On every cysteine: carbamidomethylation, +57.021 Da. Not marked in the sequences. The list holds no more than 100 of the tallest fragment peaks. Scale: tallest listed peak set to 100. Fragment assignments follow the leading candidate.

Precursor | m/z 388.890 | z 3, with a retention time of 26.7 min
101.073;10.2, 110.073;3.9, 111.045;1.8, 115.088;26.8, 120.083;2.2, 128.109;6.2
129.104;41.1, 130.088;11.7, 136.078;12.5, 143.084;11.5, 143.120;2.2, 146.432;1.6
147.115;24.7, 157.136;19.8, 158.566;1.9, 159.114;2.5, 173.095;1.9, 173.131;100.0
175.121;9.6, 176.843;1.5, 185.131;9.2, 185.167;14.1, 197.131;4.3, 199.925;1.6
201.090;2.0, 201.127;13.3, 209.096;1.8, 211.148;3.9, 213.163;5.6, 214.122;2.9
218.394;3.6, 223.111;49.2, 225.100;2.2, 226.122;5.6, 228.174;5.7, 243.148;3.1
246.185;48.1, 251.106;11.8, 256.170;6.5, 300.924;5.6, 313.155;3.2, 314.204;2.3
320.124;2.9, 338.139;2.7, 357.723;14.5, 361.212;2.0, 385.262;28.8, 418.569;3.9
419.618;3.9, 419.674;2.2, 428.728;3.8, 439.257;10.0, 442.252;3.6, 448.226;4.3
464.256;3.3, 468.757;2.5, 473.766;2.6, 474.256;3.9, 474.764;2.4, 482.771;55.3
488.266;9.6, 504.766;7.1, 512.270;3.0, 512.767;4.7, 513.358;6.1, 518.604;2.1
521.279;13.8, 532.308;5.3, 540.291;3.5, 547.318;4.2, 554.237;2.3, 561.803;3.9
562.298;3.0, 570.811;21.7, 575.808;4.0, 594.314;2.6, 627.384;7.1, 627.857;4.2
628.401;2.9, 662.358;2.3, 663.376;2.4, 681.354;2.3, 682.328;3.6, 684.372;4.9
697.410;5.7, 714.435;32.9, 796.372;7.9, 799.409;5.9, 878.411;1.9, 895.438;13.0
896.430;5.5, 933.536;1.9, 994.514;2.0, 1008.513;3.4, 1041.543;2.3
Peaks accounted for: 173.131 is a2, 482.771 is y8++, 714.435 is y6, 385.262 is y3, 357.723 is y6++, 201.127 is b2, 136.078 is immonium Y, 439.257 is y7++, 175.121 is y1, 513.358 is y4, 697.410 is y6-NH3, 532.308 is y9++, 474.256 is y8-NH3++, 338.139 is SYS internal, 473.766 is y8-H2O++, 314.204 is y5++
Assignment: TVSYSNKPIR (99%)
Molecular formula: C51H85N15O16
Calculated mass: 1163.6299 Da
Share of listed intensity explained: 35%
Backbone bonds with an ion: 8 of 9
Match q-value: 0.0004
Neutral mass: 1163.648 Da
Stretches of unproven order: P8-I9

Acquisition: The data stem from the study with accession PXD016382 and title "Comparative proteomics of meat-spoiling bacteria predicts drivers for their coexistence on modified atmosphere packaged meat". The sample: material: bacterial cells; medium: meat simulation medium; time: exponential growth phase. Protease used: trypsin. Fragmentation: HCD; instrument: Q Exactive HF-X.